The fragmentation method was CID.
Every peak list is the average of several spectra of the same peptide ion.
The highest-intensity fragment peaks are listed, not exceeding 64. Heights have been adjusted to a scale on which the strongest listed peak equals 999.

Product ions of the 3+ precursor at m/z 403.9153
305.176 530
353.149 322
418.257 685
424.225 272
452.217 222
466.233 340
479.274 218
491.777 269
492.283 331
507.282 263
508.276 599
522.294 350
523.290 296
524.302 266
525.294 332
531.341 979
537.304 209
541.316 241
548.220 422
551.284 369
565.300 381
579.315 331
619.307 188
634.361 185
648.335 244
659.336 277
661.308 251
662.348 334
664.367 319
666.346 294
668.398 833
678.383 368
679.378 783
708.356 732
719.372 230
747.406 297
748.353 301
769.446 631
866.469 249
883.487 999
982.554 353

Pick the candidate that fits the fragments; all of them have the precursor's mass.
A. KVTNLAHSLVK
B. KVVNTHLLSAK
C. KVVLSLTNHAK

The answer is B, KVVNTHLLSAK. The b and y ion matches total 3 for A, 10 for B and 4 for C.

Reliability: confident
What each peak is: y3 305.18; y4 418.26; y5 531.34; y6 668.40; y7 769.45; y8 883.49; y9 982.55; y9^2 491.78; y10^2 541.32; b6 679.38; y8-NH3 866.47; b5-NH3 525.29; b6-NH3 662.35; NTH internal 353.15; VNTH internal 452.22; NTHL internal 466.23; y9^2 iso1 492.28